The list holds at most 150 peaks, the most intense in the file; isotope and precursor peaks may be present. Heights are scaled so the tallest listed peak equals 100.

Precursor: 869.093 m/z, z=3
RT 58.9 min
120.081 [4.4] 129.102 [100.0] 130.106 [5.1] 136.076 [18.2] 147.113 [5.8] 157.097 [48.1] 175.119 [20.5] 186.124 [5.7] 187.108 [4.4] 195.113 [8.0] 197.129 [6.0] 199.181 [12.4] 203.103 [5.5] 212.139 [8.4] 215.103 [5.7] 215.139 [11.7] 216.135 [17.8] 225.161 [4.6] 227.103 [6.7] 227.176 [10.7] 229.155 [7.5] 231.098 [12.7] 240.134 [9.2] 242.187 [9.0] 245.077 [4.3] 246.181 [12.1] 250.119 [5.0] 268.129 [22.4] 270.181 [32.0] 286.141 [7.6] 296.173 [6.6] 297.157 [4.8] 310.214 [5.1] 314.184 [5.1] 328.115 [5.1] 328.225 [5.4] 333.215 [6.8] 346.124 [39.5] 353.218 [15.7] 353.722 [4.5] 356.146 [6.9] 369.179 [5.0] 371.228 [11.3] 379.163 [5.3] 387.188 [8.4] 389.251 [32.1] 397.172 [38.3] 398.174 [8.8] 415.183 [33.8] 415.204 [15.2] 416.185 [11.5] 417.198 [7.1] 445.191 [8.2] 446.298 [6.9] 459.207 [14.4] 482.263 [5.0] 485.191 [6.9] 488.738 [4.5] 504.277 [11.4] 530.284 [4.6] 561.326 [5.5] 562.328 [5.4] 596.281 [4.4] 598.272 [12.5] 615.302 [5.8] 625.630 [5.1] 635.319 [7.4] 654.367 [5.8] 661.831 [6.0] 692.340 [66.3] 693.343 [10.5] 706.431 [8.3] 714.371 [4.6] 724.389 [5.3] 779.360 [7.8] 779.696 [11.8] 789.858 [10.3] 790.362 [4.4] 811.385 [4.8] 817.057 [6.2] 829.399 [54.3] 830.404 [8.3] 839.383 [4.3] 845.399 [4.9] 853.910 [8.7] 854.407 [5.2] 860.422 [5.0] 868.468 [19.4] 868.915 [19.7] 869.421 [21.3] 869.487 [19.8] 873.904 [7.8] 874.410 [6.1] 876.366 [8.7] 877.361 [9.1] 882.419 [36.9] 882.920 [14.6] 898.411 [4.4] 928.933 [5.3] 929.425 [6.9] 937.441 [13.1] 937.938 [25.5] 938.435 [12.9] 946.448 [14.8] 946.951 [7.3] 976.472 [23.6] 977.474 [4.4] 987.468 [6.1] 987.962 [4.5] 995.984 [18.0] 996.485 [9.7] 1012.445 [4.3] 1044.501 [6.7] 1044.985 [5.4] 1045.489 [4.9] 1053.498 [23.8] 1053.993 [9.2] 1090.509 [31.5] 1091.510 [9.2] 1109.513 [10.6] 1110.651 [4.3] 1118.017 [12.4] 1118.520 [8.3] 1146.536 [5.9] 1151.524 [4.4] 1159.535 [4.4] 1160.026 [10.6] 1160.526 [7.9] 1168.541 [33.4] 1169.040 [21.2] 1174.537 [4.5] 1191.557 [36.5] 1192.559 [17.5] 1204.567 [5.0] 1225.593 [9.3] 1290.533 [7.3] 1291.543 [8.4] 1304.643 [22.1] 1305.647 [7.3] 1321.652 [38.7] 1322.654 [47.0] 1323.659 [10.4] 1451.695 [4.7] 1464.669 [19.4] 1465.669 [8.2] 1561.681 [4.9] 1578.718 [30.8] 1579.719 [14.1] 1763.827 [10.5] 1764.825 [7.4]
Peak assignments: 175.119 y1, 389.251 y3, 504.277 y4, 635.319 y5, 692.340 y6, 829.399 y7, 415.204 y7^2, 976.472 y8, 488.738 y8^2, 1090.509 y9, 1191.557 y10, 596.281 y10^2, 1304.643 y11, 1464.669 y12, 1578.718 y13, 789.858 y13^2, 853.910 y14^2, 1763.827 y15, 882.419 y15^2, 946.448 y16^2, 995.984 y17^2, 1053.498 y18^2, 1118.017 y19^2, 1168.541 y20^2, 779.360 y20^3, 817.057 y21^3, 157.097 b1, 270.181 b2, 371.228 b3, 615.302 b5, 714.371 b6, 186.124 y3-H2O^2, 811.385 y7-H2O, 1174.537 y10-NH3, 1561.681 y13-NH3, 845.399 y14-NH3^2, 873.904 y15-NH3^2, 937.441 y16-H2O^2, 937.938 y16-NH3^2, 987.468 y17-NH3^2, 1044.501 y18-H2O^2, 1044.985 y18-NH3^2, 1109.513 y19-NH3^2, 1159.535 y20-H2O^2, 1160.026 y20-NH3^2, 353.218 b3-H2O, 482.263 b4-H2O, 129.102 a1, 242.187 a2, 187.108 DV-CO internal, 197.129 IT-H2O internal, 203.103 TE-CO internal, 215.103 DV internal, 215.139 IT internal, 231.098 TE internal, 245.077 ED internal, 314.184 QGK internal, 328.115 TED-H2O internal, 346.124 TED internal, 445.191 TEDV internal, 459.207 ITED internal, 120.081 F immonium, 130.106 a1 13C, 693.343 y6 13C, 779.696 y20^3 13C, 790.362 y13^2 13C, 830.404 y7 13C, 854.407 y14^2 13C, 874.410 y15-NH3^2 13C, 882.920 y15^2 13C, 938.435 y16-NH3^2 13C, 946.951 y16^2 13C, 977.474 y8 13C, 987.962 y17-NH3^2 13C, 996.485 y17^2 13C, 1045.489 y18-NH3^2 13C, 1053.993 y18^2 13C, 1091.510 y9 13C, 1118.520 y19^2 13C, 1160.526 y20-NH3^2 13C, 1169.040 y20^2 13C, 1192.559 y10 13C, 1305.647 y11 13C, 1465.669 y12 13C, 1579.719 y13 13C, 1764.825 y15 13C
Proposed sequence: [Carbamyl]-LITEDVQGKNC[Carbamidomethyl]LTNFHGMDLTR
Confidence: very high
Next best: none in contention
PTMs: carbamylation on the N-terminus and carbamidomethylation on C11
Calculated mass: 2604.2425 Da
Residues the ladder does not order: L20-T21

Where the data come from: This sample is of Homo sapiens origin. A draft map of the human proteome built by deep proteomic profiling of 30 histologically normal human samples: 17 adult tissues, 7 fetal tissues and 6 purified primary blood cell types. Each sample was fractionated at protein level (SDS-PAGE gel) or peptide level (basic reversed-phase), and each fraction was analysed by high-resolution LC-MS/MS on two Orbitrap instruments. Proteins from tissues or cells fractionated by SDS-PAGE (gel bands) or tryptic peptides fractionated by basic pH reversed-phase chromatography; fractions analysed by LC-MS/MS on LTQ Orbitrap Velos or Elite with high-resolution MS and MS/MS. Conditions of this sample: clinical group: histologically normal; time: adult; material: natural killer cells; extract: basic reversed-phase peptide fractionation; method: basic reversed-phase fractionation, LTQ Orbitrap Elite; fraction: 16. The enzyme used for digestion was trypsin. The fragmentation method was HCD.